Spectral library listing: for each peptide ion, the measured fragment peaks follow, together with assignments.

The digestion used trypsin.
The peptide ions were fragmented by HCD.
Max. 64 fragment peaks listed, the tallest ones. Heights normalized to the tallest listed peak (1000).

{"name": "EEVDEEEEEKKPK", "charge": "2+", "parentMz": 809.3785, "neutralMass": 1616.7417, "peaks": [[129.101,147,"y1-18"],[178.248,65],[213.086,49],[215.102,99,"int. VD"],[226.154,204,"y2-18"],[231.096,184,"a2"],[240.133,61],[241.081,209,"b2-18"],[244.165,836,"y2"],[245.077,82,"int. DE"],[257.196,86,"int. KK"],[259.092,698,"b2"],[312.155,84],[340.151,110,"b3-18"],[344.146,54,"int. EVD"],[358.163,41,"b3"],[370.124,53,"int. EEE-18"],[372.260,258,"y3"],[374.120,77,"int. DEE"],[386.238,44,"int. EKK"],[388.136,85,"int. EEE"],[455.177,146,"b4-18"],[473.187,78,"b4"],[499.765,43,"y8-18(2+)"],[500.355,165,"y4"],[503.166,61],[517.176,60,"int. EEEE"],[564.281,69,"y9-18(2+)"],[573.287,145,"y9(2+)"],[584.221,73,"b5-18"],[602.231,69,"b5"],[622.297,43],[629.396,107,"y5"],[630.802,174,"y10(2+)"],[632.206,54],[671.337,54,"y11-18(2+)"],[671.826,44,"y11-17(2+)"],[680.336,347,"y11(2+)"],[713.265,65,"b6-18"],[731.270,59,"b6"],[735.849,53,"y12-18(2+)"],[736.334,58],[736.825,61],[744.861,74,"y12(2+)"],[745.351,63],[753.428,42],[758.438,130,"y6"],[773.359,67],[790.382,111],[791.372,315],[800.373,1000,"prec-18(2+)"],[860.314,76,"b7"],[887.481,182,"y7"],[902.398,70],[998.509,69,"y8-18"],[999.447,53],[1016.526,271,"y8"],[1017.483,138],[1116.502,147],[1145.567,197,"y9"],[1260.594,373,"y10"],[1356.580,162,"b11-18"],[1359.658,150,"y11"],[1374.582,208,"b11"]]}
Certainty: 0.99